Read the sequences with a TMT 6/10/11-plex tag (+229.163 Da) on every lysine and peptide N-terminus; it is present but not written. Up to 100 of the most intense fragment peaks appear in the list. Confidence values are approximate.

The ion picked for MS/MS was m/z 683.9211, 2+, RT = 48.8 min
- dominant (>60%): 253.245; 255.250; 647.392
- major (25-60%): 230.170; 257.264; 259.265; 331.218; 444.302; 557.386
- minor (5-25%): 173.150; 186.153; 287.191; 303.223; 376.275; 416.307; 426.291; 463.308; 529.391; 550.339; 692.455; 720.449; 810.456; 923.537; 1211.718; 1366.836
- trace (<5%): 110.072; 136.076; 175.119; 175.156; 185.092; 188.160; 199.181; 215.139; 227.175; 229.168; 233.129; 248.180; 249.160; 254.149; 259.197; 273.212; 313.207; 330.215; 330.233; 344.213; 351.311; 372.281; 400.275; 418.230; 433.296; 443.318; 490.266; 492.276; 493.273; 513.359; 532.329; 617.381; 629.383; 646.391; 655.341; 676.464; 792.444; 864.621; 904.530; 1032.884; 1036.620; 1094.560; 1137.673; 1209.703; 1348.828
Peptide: TLLYPSSK, 99%
Mods: only the fixed ones; Calculated mass: 1365.8273 Da; Intensity explained: 56%; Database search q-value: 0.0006; Order not fixed by the main ion series: none
Ion assignments:
376.275  y1+ +K
463.308  y2+ +S
550.339  y3+ +S
647.392  y4+ +P
810.456  y5+ +Y
923.537  y6+ +L
1036.620  y7+ +L
331.218  b1+ +T
444.302  b2+ +L
557.386  b3+ +L
720.449  b4+ +Y
904.530  b6+ +PS
532.329  y3-H2O+
629.383  y4-H2O+
792.444  y5-H2O+
426.291  b2-H2O+
303.223  a1+
416.307  a2+
529.391  a3+
692.455  a4+
1366.836  parent+
185.092  int(PS)
199.181  int(LL-CO)
227.175  int(LL)
136.076  immonium Y
230.170  whole tag

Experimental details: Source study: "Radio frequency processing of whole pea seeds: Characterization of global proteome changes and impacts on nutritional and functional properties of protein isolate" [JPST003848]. Sample from Lathyrus oleraceus subsp. oleraceus. Recorded for this sample: material: seed protein isolate. Proteolysis was carried out with trypsin. The mass spectrometer was Q Exactive.